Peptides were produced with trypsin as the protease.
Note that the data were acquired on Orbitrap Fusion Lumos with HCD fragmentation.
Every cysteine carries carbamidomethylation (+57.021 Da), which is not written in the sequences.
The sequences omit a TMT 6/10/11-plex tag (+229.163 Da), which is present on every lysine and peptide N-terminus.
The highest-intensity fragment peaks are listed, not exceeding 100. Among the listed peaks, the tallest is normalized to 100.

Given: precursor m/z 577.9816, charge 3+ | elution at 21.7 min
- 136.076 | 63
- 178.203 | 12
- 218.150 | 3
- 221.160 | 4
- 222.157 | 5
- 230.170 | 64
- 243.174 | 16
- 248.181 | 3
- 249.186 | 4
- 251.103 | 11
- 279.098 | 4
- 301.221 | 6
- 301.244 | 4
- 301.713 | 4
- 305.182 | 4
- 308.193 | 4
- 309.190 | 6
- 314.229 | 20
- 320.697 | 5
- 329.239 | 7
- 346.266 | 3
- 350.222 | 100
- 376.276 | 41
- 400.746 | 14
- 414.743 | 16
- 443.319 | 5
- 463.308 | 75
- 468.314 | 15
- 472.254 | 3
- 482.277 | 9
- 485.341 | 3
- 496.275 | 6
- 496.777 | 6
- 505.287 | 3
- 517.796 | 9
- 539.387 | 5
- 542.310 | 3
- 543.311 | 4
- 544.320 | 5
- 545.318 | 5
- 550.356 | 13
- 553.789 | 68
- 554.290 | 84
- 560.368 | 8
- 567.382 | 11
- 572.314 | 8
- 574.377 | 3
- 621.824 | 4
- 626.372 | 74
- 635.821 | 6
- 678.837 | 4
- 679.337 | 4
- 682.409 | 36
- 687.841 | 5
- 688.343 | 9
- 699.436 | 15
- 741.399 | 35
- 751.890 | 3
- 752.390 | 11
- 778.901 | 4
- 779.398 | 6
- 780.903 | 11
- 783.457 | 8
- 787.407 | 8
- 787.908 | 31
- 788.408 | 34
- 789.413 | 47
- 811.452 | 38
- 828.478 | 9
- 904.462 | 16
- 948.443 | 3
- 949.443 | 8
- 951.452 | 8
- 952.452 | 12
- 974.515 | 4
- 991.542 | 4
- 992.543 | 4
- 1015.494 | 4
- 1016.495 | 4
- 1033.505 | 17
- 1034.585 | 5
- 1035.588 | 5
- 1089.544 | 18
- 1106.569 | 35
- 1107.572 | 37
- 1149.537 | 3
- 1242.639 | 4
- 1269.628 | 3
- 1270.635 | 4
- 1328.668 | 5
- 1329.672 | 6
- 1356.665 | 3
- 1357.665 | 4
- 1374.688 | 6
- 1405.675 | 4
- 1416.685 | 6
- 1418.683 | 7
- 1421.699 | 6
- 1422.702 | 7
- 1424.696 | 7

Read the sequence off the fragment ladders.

Taking the precursor at m/z 577.9816 with its charge of 3+, we get a neutral mass of 1730.923 Da.

Series: y; read from: C-terminus; start: water plus a proton (19.018):
y1 376.276: +357.258 = K(+229.16)
y2 463.308: +87.032 = S
y3 626.372: +163.064 = Y
y4 741.399: +115.027 = D
y5 904.462: +163.063 = Y
y6 1033.505: +129.043 = E
From the final y ion to the whole peptide (MH+): 698.43 = a gap, not read here

Starting from a proton (1.007), the b series reads from the N-terminus:
b1 329.239: +328.232 = V with the terminal +229.16
b2 485.341: +156.102 = R
b4 699.436: +214.095 = tentatively D + V, order unknown
b5 828.478: +129.042 = E
b6 991.542: +163.064 = Y
b7 1106.569: +115.027 = D
b8 1269.628: +163.059 = Y
b9 1356.665: +87.037 = S
Step from the last b ion to MH+ less water: 357.25 = K(+229.16)

So far the sequence reads VR<gap 214.095>EYDYSK, with masses in place of the unread parts.

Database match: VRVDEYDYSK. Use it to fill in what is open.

214.095 = VD (calculated 214.095)
Peptide mass: 1730.924 Da (calculated).

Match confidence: 99%
Ions assigned: 136.076 = Y immonium; 230.170 = tag ion; 243.174 = b2++; 251.103 = YS internal; 279.098 = YD internal; 301.244 = a1; 329.239 = b1; 350.222 = b4++; 376.276 = y1; 414.743 = b5++; 463.308 = y2; 468.314 = b2-NH3; 485.341 = b2; 496.275 = b6++; 496.777 = b6++ isotope; 553.789 = b7++; 554.290 = b7++ isotope; 567.382 = b3-NH3; 626.372 = y3; 678.837 = b9++; 679.337 = b9++ isotope; 682.409 = b4-NH3; 699.436 = b4; 741.399 = y4; 811.452 = b5-NH3; 828.478 = b5; 904.462 = y5; 974.515 = b6-NH3; 991.542 = b6; 992.543 = b6 isotope; 1015.494 = y6-H2O; 1016.495 = y6-H2O isotope; 1033.505 = y6; 1089.544 = b7-NH3; 1106.569 = b7; 1107.572 = b7 isotope; 1269.628 = b8; 1270.635 = b8 isotope; 1328.668 = a9; 1329.672 = a9 isotope; 1356.665 = b9; 1357.665 = b9 isotope